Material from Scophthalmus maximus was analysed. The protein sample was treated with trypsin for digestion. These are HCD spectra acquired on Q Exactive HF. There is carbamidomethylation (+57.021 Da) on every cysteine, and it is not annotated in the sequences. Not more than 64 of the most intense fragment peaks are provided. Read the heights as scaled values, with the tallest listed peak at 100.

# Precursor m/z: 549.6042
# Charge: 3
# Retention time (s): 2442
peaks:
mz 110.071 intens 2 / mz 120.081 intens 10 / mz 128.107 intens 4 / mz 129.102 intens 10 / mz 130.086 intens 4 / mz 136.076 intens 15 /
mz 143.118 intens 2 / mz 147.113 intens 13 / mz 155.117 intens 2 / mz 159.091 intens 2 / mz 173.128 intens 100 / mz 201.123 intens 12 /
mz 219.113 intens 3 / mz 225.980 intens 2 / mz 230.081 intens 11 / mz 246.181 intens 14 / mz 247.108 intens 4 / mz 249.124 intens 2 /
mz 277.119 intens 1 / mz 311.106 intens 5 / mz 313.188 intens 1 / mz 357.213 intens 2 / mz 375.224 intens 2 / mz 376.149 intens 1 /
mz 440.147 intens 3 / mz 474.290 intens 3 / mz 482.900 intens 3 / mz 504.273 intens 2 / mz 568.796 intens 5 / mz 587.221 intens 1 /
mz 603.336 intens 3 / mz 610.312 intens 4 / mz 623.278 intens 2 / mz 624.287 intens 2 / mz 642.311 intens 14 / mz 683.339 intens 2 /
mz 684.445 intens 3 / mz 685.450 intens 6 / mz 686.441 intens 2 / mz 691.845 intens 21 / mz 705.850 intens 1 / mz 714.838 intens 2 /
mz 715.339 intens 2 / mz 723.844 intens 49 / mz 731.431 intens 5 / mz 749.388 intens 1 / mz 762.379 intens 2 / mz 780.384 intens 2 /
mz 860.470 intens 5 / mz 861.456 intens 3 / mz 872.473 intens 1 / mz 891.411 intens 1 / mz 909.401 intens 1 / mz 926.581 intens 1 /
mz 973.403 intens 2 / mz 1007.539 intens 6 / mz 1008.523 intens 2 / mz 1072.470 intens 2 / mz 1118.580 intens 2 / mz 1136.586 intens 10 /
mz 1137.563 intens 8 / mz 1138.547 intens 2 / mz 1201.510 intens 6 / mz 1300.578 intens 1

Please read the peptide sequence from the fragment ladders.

A precursor at m/z 549.6042 with charge 3+ means a neutral mass of 1645.791 Da.

Reading from the C-terminal end, the y series starts at water plus a proton (19.018):
y1 147.113: +128.095 = K
y2 246.181: +99.068 = V
y3 375.224: +129.043 = E
y4 474.290: +99.066 = V
y5 603.336: +129.046 = E
y6 731.431: +128.095 = K
y7 860.470: +129.039 = E
y8 1007.539: +147.069 = F
y9 1136.586: +129.047 = E
Gap from the last y ion to MH+: 510.21 = a gap that this step does not resolve

Reading, N- to C-terminus: {510.21}EFEKEVEVK (unresolved stretches are given as masses).

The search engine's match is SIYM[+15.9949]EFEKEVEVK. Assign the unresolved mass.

510.21: SIYM[+15.9949], 510.215 by calculation
Total: 1645.791 Da calculated, 1645.791 Da from the precursor.

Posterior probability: 99%
What each peak is:
  173.128 a2
  723.844 y11²⁺
  691.845 y11-CH4SO²⁺
  136.076 immonium Y
  246.181 y2
  642.311 y10²⁺
  147.113 y1
  201.123 b2
  1136.586 y9
  129.102 y1-H2O
  120.081 immonium F
  1007.539 y8
  860.470 y7
  311.106 internal YM[+15.9949]
  731.431 y6
  568.796 y9²⁺
  130.086 y1-NH3
  610.312 y10-CH4SO²⁺
  440.147 internal YM[+15.9949]E
  482.900 y11³⁺
  474.290 y4
  603.336 y5
  249.124 internal EF-CO
  375.224 y3
  357.213 y3-H2O
  715.339 y11-NH3²⁺
  1118.580 y9-H2O
  714.838 y11-H2O²⁺
  504.273 y8²⁺
  780.384 y12²⁺
  277.119 internal EF